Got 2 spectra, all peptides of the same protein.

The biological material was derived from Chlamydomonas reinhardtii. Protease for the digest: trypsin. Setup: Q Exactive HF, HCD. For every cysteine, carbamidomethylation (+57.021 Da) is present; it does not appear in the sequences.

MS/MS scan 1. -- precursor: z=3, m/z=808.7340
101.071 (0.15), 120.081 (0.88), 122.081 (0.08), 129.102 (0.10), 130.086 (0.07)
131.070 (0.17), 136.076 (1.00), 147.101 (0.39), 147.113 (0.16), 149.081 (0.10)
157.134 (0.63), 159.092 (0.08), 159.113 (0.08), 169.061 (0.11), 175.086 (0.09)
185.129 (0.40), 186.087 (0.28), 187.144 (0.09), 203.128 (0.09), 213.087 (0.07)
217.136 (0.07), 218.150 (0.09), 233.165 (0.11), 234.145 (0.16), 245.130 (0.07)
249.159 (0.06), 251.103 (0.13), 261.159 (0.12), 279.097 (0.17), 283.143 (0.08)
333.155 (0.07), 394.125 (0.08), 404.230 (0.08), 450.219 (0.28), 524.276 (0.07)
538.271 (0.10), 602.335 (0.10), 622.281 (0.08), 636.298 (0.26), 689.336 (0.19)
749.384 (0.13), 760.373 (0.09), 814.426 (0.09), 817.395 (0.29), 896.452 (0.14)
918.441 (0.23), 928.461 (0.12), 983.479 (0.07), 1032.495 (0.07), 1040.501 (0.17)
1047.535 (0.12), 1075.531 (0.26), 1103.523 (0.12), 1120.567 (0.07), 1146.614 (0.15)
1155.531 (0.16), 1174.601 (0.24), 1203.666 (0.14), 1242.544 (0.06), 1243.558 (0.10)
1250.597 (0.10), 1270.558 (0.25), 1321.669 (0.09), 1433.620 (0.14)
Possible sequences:
1) GQIFRPDNFVFGQTGAGNNWAK (0.99)
Identified fragments: 101.071 (imm(Q)), 120.081 (imm(F)), 129.102 (y1-H2O), 130.086 (y1-NH3), 147.113 (y1), 159.092 (imm(W)), 169.061 (b2-NH3), 186.087 (b2), 218.150 (y2), 333.155 (internal-FGQ), 404.230 (y3), 538.271 (b9++), 602.335 (b5), 689.336 (y6), 760.373 (y7), 814.426 (b7), 817.395 (y8), 918.441 (y9), 928.461 (b8), 1047.535 (a9), 1075.531 (b9), 1103.523 (y11), 1174.601 (b10), 1250.597 (y12), 1321.669 (b11)

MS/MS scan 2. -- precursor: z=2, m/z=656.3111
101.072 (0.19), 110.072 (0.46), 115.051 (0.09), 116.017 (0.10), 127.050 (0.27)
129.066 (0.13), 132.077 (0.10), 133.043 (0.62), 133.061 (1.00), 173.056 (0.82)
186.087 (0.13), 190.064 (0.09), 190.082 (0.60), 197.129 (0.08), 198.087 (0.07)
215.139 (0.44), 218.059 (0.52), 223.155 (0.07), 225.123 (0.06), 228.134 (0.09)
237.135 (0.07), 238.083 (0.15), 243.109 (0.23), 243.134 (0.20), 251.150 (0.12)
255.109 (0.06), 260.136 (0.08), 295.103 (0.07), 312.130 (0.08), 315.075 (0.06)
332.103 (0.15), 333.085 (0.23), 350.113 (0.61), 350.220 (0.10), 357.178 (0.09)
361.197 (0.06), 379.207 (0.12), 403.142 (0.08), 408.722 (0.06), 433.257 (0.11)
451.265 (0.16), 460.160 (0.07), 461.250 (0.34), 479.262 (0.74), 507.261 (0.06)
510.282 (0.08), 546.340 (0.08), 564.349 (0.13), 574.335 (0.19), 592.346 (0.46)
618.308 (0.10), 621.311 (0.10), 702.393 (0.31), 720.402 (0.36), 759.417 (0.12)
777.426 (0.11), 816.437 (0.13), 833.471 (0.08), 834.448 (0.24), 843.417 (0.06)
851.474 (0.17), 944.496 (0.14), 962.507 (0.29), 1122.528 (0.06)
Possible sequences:
1) EIVHIQGGQCGN (0.99)
Identified fragments: 101.072 (imm(Q)), 110.072 (imm(H)), 115.051 (y1-H2O), 133.043 (imm(C(cam))), 133.061 (y1), 173.056 (y2-NH3), 186.087 (internal-QG), 190.064 (internal-CG-CO), 190.082 (y2), 215.139 (a2), 218.059 (internal-CG), 223.155 (internal-HI-CO), 225.123 (b2-H2O), 237.135 (internal-VH), 243.109 (internal-QGG), 243.134 (b2), 251.150 (internal-HI), 332.103 (y3-H2O), 333.085 (y3-NH3), 350.113 (y3), 350.220 (internal-IVH), 379.207 (internal-HIQ), 403.142 (internal-GGQC), 408.722 (b8-H2O++), 451.265 (a4), 460.160 (y4-H2O), 461.250 (b4-H2O), 479.262 (b4), 564.349 (a5), 574.335 (b5-H2O), 592.346 (b5), 702.393 (b6-H2O), 720.402 (b6), 759.417 (b7-H2O), 777.426 (b7), 816.437 (b8-H2O), 834.448 (b8), 944.496 (b9-H2O), 962.507 (b9), 1122.528 (b10)

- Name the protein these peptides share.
  Tubulin beta-1/beta-2 chain (TUBB1, P04690).

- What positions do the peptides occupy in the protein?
  EIVHIQGGQCGN (3-14), GQIFRPDNFVFGQTGAGNNWAK (82-103).

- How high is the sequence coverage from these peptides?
  Out of 443 residues, 34; that is 8%.